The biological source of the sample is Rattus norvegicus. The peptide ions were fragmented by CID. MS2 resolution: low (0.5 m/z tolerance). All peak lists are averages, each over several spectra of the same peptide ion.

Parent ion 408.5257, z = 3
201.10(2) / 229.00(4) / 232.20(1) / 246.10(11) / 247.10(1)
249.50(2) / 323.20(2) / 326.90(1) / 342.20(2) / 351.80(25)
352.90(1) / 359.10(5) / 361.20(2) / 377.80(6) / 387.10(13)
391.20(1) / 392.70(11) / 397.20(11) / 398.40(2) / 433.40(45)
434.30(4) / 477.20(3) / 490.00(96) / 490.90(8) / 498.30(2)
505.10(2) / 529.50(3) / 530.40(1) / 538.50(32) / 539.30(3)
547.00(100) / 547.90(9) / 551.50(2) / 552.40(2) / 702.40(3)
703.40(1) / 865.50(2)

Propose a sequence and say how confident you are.
MNLYGFHEGR
Estimated confidence: 99%
Next best: none

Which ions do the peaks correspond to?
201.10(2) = n/a / 229.00(4) = n/a / 232.20(1) = n/a / 246.10(11) = b2 / 247.10(1) = n/a
249.50(2) = n/a / 323.20(2) = n/a / 326.90(1) = n/a / 342.20(2) = n/a / 351.80(25) = y6^2
352.90(1) = n/a / 359.10(5) = n/a / 361.20(2) = y3 / 377.80(6) = n/a / 387.10(13) = n/a
391.20(1) = n/a / 392.70(11) = n/a / 397.20(11) = n/a / 398.40(2) = n/a / 433.40(45) = y7^2
434.30(4) = n/a / 477.20(3) = n/a / 490.00(96) = y8^2 / 490.90(8) = n/a / 498.30(2) = y4
505.10(2) = n/a / 529.50(3) = n/a / 530.40(1) = n/a / 538.50(32) = n/a / 539.30(3) = n/a
547.00(100) = y9^2 / 547.90(9) = n/a / 551.50(2) = n/a / 552.40(2) = n/a / 702.40(3) = y6
703.40(1) = y6 13C / 865.50(2) = n/a

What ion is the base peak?
The signal at m/z 547.00 corresponds to y9^2, namely the last 9 residues (NLYGFHEGR), charge 2+.

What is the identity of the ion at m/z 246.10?
The peak at m/z 246.10 comes from b2, that is, the first 2 residues (MN), charge 1+.

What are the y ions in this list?
y3, y4, y6, y7, y8 and y9.